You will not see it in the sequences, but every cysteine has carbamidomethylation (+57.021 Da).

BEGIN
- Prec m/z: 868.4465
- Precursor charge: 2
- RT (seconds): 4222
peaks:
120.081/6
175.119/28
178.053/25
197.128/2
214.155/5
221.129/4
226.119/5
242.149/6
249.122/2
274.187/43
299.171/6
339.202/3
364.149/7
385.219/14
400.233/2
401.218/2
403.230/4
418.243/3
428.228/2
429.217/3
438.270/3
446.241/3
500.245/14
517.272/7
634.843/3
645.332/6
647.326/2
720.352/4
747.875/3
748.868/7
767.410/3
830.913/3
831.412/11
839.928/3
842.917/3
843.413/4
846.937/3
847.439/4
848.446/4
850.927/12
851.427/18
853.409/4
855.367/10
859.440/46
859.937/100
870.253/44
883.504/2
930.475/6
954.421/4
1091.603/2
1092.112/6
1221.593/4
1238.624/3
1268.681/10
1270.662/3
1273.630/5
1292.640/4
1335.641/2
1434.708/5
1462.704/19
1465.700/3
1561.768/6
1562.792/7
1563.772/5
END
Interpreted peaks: no ion series assigned
Proposed sequence: none found
Observed mass: 1734.878 Da

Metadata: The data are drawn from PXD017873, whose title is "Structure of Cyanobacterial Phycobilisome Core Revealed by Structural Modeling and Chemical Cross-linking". The sample was obtained from Synechocystis sp. PCC 6803 substr. GT-S. Sample conditions: treatment: BS3 chemical cross-linking. Digestion of the proteins employed trypsin. Analysis was carried out on Q Exactive HF.